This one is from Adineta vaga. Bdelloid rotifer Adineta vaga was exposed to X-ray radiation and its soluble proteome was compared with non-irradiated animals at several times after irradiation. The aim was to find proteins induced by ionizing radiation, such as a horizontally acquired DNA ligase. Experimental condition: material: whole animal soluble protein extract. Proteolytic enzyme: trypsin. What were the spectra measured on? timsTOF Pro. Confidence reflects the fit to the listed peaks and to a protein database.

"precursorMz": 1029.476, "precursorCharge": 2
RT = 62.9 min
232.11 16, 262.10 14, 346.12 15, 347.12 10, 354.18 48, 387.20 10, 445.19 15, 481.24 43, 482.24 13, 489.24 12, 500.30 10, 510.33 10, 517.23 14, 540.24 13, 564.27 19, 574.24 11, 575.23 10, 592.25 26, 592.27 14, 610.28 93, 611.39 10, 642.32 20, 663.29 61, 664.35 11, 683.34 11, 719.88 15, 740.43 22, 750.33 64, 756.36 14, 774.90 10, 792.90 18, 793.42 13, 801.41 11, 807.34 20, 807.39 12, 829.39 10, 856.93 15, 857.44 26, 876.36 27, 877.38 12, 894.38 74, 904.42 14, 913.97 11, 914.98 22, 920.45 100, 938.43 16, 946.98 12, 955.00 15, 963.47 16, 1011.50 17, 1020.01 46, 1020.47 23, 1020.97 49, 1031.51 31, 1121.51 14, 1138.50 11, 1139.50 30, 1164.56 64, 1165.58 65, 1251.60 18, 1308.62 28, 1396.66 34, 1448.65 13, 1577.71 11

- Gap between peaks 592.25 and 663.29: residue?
  The step is 71.04; alanine (A) has residue mass 71.04 and matches it.

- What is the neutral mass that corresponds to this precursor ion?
  Multiplying (m/z − 1.00728) by 2 gives a neutral mass of 2056.937 Da.

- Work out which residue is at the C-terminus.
  It is lysine (K).

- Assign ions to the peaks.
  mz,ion
481.24,y4
610.28,y5 +E
920.45,y8 +PNV
1164.56,y10 +PF
1251.60,y11 +S
1308.62,y12 +G
807.39,y15++ +FAS
856.93,y16++ +V
346.12,b3 +GQC(cam)
445.19,b4 +V
592.25,b5 +F
663.29,b6 +A
750.33,b7 +S
807.34,b8 +G
894.38,b9 +S
1138.50,b11 +PF
1448.65,b14 +PNV
1577.71,b15 +E
592.27,y5-H2O
574.24,b5-H2O
575.23,b5-NH3
876.36,b9-H2O
564.27,a5
1020.47,p-H2O++
1020.97,p-NH3++
857.44,y16++ iso1
1165.58,y10 iso1

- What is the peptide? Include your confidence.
  * GQC(cam)VFASGSPFPNVEYNGK, 0.99

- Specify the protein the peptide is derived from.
  Malic enzyme (XAT740_LOCUS18627, A0A814PGU1, Adineta ricciae), residues 459 to 477 (shared; other genes: 8).

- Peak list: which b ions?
  b3, b4, b5, b6, b7, b8, b9, b11, b14 and b15.

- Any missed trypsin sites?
  Count: 0.

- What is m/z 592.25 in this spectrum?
  That peak, m/z 592.25, is b5: the first 5 residues (GQCVF), charge 1+.